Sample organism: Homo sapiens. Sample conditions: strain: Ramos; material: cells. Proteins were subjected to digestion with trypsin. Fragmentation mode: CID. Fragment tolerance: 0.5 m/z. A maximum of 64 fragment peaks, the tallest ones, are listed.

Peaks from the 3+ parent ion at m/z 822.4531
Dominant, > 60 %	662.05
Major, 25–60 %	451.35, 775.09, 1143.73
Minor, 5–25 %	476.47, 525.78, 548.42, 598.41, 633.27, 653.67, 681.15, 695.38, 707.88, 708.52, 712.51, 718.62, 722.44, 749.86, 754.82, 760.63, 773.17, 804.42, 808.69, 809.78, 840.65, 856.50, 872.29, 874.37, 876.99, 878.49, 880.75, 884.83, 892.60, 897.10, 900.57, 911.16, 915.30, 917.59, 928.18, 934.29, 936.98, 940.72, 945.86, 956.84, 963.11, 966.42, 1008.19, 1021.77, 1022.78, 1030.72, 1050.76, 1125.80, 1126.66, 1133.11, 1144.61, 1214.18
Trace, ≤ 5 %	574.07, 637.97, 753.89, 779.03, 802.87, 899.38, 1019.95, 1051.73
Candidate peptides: {"ATNEGLSLMLIGPEDVINFK(+304.21)": "near certain, 99%"}
Mods: a TMTpro tag on K20; Theoretical neutral mass: 2464.3208 Da; Precursor error: +6.8 ppm; Matched intensity: 49%; Taxon: Homo sapiens; Order not fixed by the main ion series: A1-L6, G12-I17
Fragment assignments: 451.35 -> y1 | 598.41 -> y2 | 662.05 -> y9²⁺ | 712.51 -> y3 | 718.62 -> y10²⁺ | 775.09 -> y11²⁺ | 840.65 -> y12²⁺ | 897.10 -> y13²⁺ | 900.57 -> b9-NH3 | 917.59 -> b9 | 940.72 -> y14²⁺ | 1008.19 -> b19²⁺ | 1021.77 -> y6-H2O | 1022.78 -> y6-H2O+i | 1030.72 -> b10 | 1143.73 -> b11 | 1144.61 -> b11+i